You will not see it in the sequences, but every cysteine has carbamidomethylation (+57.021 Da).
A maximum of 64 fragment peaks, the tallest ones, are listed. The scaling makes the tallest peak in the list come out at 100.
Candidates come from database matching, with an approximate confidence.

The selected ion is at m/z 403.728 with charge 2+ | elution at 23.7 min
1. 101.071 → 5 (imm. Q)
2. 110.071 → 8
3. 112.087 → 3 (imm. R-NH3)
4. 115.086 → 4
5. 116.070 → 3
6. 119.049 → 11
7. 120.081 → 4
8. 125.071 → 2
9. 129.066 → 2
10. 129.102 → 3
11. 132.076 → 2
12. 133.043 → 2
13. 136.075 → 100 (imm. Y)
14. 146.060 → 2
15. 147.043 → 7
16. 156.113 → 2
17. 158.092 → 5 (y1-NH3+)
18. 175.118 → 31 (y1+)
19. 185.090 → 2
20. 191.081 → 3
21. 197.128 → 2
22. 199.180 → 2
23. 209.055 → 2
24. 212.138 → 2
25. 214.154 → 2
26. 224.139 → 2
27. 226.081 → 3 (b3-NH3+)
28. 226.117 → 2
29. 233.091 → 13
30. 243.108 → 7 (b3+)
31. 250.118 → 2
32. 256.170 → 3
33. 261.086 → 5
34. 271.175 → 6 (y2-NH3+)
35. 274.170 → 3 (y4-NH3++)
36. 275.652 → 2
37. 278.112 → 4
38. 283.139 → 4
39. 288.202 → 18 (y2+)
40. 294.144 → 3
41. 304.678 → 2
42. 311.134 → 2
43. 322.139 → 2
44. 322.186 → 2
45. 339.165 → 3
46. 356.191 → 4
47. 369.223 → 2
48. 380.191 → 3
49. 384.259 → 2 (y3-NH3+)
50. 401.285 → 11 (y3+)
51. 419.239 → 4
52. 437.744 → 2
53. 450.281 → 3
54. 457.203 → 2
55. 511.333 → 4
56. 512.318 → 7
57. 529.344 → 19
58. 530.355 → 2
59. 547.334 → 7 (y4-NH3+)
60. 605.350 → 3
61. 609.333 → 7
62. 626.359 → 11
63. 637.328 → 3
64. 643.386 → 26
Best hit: GGQYILR (85%)
Mods: none; Chemical formula: C36H59N11O10; Protein match: Titin (TTN, Q8WZ42); Location: 24620-24626; Species: Homo sapiens; Order not shown by the fragments: G1-Q3

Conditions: The study covers Mycobacterium tuberculosis and Homo sapiens. The sample: extract: FASP tryptic digest. Proteolysis: trypsin. Instrument used: Q Exactive. Fragmentation used: HCD.